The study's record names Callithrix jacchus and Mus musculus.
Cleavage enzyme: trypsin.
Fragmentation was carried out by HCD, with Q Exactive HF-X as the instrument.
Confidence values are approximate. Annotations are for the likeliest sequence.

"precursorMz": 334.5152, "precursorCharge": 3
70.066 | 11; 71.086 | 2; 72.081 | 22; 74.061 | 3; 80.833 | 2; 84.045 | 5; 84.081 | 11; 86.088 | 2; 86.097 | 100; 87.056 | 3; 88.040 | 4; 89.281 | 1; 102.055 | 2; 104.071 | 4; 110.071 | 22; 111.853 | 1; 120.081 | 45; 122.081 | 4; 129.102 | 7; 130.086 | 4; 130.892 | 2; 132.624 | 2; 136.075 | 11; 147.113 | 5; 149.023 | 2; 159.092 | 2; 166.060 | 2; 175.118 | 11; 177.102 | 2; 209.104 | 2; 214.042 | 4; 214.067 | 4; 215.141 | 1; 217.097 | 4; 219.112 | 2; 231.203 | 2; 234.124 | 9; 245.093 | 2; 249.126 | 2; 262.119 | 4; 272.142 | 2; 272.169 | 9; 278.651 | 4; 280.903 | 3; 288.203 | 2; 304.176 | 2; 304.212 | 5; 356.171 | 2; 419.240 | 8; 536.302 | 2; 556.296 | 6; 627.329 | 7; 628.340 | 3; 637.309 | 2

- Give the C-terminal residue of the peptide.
  Arginine (R).

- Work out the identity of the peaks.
  70.066 → immonium P
86.097 → immonium L/I
87.056 → immonium N
110.071 → immonium H
120.081 → immonium F
175.118 → y1
209.104 → int. AH
219.112 → int. FA
234.124 → int. NF-CO
262.119 → int. NF
272.169 → y2
278.651 → y4++
356.171 → int. FAH
419.240 → y3
556.296 → y4
627.329 → y5

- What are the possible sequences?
  INFAHFPR [95%]

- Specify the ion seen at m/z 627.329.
  The ion observed at m/z 627.329 is y5. It represents the last 5 residues (AHFPR), charge 1+.

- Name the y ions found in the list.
  y1, y2, y3, y4 and y5.

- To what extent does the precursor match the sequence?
  By calculation the m/z is 334.5154, which means an error of -0.5 ppm.

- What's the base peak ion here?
  The peak at m/z 86.097 belongs to immonium L/I, i.e. the immonium ion of leucine or isoleucine.